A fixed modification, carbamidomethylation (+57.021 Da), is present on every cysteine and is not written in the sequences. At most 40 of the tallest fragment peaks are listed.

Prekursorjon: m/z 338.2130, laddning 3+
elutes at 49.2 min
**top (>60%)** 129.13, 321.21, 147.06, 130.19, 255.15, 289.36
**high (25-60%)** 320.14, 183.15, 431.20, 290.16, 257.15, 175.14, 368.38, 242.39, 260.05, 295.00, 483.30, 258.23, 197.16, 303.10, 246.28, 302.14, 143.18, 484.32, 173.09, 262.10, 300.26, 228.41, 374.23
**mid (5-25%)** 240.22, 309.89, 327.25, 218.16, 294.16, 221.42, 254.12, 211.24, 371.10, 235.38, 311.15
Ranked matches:
#1 SGKPLVGGGIK [0.99]
Modified residues: none | Chemical formula: C45H81N13O13 | Calculated monoisotopic mass: 1011.6077 Da | Backbone bonds with an ion: 5 of 10 | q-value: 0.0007 | From protein: Translation machinery-associated protein 7 (TMA7, Q3E764) | Taxon: Saccharomyces cerevisiae
What each peak is: y1 = 147.06 | b7++ = 320.14 | y5 = 431.20 | b5++ = 242.39 | y2 = 260.05 | b5 = 483.30 | y4 = 374.23

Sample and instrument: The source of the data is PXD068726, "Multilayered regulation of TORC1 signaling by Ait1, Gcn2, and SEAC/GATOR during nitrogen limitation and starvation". The sample analysed here came from Saccharomyces cerevisiae. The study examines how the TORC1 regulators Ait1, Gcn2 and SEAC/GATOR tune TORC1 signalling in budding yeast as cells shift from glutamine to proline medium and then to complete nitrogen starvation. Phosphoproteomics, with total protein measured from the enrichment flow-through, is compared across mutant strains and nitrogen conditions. Proteins reduced/alkylated (TCEP, iodoacetamide), digested with LysC then trypsin, C18 desalted, phosphopeptides enriched with Ti(IV)-IMAC (flow-through kept for total protein); label-free LC-MS/MS on Orbitrap Fusion Lumos. The digesting enzyme was trypsin. For these measurements the instrument was Orbitrap Fusion Lumos. Fragment tolerance: 0.5 m/z.